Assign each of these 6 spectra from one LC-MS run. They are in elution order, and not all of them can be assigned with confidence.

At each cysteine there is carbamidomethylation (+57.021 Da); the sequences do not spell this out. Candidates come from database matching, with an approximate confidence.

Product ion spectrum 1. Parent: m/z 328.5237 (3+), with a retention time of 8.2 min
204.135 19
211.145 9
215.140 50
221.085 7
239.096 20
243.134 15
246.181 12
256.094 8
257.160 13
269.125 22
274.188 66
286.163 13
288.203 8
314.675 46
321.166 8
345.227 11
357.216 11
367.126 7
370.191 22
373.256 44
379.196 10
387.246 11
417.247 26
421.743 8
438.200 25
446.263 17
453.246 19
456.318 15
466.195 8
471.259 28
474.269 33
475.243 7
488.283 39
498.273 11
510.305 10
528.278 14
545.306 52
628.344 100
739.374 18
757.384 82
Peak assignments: none made
Leading candidate: none found
Observed mass: 982.549 Da

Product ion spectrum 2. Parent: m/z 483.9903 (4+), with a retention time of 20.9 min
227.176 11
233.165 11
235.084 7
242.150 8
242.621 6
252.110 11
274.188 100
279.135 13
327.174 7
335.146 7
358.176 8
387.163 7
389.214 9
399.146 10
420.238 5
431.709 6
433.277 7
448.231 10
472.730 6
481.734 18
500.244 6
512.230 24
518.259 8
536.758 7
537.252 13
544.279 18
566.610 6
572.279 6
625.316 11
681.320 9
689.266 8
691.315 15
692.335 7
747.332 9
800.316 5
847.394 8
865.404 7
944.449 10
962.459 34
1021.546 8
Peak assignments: none made
Leading candidate: no peptide assigned
Observed mass: 1931.932 Da

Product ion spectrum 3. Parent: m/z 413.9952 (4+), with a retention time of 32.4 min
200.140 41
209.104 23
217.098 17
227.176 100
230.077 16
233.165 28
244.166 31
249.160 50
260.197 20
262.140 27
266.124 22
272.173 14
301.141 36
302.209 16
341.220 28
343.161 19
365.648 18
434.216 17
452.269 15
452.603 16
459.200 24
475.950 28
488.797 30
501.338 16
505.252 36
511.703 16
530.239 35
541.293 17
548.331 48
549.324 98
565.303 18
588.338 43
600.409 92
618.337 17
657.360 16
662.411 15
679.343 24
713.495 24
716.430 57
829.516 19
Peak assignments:
ion	m/z
y5+	588.338
y6+ +K	716.430
y7+ +L	829.516
y8++ +F	488.797
y12+++	452.269
y13+++ +A	475.950
a2+	200.140
y12+++ iso1	452.603
Leading candidate: NIAHGALFLKDNLVK
Est. probability: 80%
Observed mass: 1651.952 Da

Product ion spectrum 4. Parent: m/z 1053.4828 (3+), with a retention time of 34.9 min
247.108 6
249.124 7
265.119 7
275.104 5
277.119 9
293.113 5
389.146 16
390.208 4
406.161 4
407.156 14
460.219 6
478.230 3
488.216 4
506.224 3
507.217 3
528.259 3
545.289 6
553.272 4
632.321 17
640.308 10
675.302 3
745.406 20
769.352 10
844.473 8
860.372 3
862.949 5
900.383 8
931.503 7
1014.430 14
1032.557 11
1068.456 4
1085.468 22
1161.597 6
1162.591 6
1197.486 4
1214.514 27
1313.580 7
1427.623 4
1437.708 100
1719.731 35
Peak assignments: none made
Leading candidate: unassigned
Observed mass: 3157.427 Da

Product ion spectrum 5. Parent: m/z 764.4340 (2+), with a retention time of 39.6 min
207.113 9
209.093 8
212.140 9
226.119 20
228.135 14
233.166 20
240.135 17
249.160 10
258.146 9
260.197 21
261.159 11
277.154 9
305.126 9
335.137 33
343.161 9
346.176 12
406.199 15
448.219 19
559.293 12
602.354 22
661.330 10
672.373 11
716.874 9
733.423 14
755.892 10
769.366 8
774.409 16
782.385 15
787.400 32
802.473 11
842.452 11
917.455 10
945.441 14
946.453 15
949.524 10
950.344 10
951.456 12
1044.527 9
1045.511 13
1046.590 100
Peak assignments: none made
Leading candidate: unidentified
Observed mass: 1526.853 Da

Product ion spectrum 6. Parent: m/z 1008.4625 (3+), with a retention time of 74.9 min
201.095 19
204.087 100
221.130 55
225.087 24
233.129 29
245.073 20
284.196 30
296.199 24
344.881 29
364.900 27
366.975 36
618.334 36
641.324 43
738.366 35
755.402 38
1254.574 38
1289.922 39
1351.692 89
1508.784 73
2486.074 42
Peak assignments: none made
Leading candidate: unassigned
Observed mass: 3022.366 Da

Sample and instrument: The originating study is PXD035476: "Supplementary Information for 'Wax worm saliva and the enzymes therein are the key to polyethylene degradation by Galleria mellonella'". The sample is from Galleria mellonella. The study asks whether wax worm (Galleria mellonella larva) saliva and its enzymes oxidize and depolymerize polyethylene. Saliva proteins were profiled by shotgun proteomics, and fractions from size exclusion and ion exchange chromatography were analysed to narrow down candidate oxidases. The enzyme used for digestion was trypsin. Run on Q Exactive HF.